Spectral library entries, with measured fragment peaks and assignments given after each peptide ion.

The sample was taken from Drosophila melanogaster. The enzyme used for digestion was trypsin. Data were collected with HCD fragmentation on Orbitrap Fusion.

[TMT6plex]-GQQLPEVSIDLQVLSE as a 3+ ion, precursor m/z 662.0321
• 148.060 | 214 <y1>
• 173.128 | 82 <internal SI-CO>
• 199.108 | 81 <internal PE-CO>
• 201.123 | 185 <internal SI>
• 208.128 | 47
• 217.082 | 88 <y2-H2O>
• 227.103 | 289 <internal PE>
• 229.118 | 88 <internal EV>
• 230.170 | 143 <whole tag>
• 235.092 | 376 <y2>
• 242.150 | 85 <internal QL>
• 272.158 | 49
• 287.191 | 54 <b1>
• 316.150 | 147 <internal EVS>
• 326.171 | 142 <internal PEV>
• 357.176 | 100 <internal DLQ>
• 376.275 | 167
• 395.192 | 157
• 413.203 | 69 <internal PEVS>
• 415.250 | 254 <b2>
• 432.276 | 228
• 456.245 | 49 <internal DLQV>
• 489.359 | 48
• 497.778 | 55
• 498.279 | 59
• 515.314 | 174 <a3>
• 543.308 | 999 <b3>
• 546.381 | 71
• 586.376 | 56
• 623.303 | 46
• 628.397 | 184 <a4>
• 641.314 | 197 <internal PEVSID>
• 647.429 | 65
• 656.392 | 995 <b4>
• 882.490 | 310 <b6>
• 981.558 | 120 <b7>
• 1050.577 | 101 <b8-H2O>
• 1068.587 | 76 <b8>
• 1296.698 | 78 <b10>
• 1297.702 | 96 <b10 iso1>
Certainty: very high

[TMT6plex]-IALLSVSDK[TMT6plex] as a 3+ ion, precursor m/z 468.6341
• 157.061 | 33
• 159.113 | 154 <internal SV-CO>
• 175.071 | 24 <internal SD-CO>
• 176.160 | 16
• 183.113 | 36
• 187.108 | 41 <internal SV>
• 203.066 | 24 <internal SD>
• 230.170 | 279 <whole tag>
• 296.197 | 12
• 315.259 | 87 <a1>
• 330.270 | 13
• 342.270 | 12
• 343.254 | 198 <b1>
• 355.244 | 24
• 364.249 | 12
• 376.276 | 582 <y1>
• 386.296 | 46 <a2>
• 390.781 | 18
• 413.289 | 13
• 414.291 | 661 <b2>
• 473.293 | 14 <y2-H2O>
• 491.303 | 362 <y2>
• 499.381 | 100 <a3>
• 526.373 | 16
• 527.376 | 999 <b3>
• 560.324 | 44 <y3-H2O>
• 577.333 | 20
• 578.335 | 989 <y3>
• 588.319 | 17
• 612.465 | 42 <a4>
• 640.460 | 411 <b4>
• 677.404 | 85 <y4>
• 683.502 | 12
• 697.482 | 13
• 699.498 | 43 <a5>
• 709.482 | 515 <b5-H2O>
• 727.492 | 308 <b5>
• 746.425 | 16 <y5-H2O>
• 764.436 | 83 <y5>
• 808.550 | 13 <b6-H2O>
Certainty: very high